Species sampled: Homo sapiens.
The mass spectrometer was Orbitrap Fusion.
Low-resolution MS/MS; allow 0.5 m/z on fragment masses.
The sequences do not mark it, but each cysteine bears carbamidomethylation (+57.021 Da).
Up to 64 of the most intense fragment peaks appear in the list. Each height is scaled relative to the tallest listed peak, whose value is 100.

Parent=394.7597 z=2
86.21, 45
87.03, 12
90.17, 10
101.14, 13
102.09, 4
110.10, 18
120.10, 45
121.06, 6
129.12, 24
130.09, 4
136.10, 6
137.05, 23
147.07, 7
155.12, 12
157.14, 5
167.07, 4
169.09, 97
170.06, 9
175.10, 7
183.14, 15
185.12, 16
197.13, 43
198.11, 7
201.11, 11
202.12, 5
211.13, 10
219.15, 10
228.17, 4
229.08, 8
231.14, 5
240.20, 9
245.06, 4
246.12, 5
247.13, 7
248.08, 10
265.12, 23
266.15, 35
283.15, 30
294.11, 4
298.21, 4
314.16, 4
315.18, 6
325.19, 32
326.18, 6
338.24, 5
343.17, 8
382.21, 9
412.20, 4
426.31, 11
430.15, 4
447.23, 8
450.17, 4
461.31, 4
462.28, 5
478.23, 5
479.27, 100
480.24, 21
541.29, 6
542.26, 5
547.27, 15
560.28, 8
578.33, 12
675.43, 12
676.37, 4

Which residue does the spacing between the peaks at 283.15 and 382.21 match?
gap=99.06; residue=valine (V); residue mass=99.07

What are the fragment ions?
155.12 y1; 283.15 y2; 382.21 y3; 479.27 y4; 240.20 y4(2+); 578.33 y5; 675.43 y6; 338.24 y6(2+); 211.13 b2; 137.05 y1-18; 265.12 y2-18; 266.15 y2-17; 461.31 y4-18; 462.28 y4-17; 183.14 a2; 480.24 y4 M+1; 676.37 y6 M+1

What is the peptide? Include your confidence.
IPVPVQK(+8.01), 0.99

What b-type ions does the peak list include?
b2.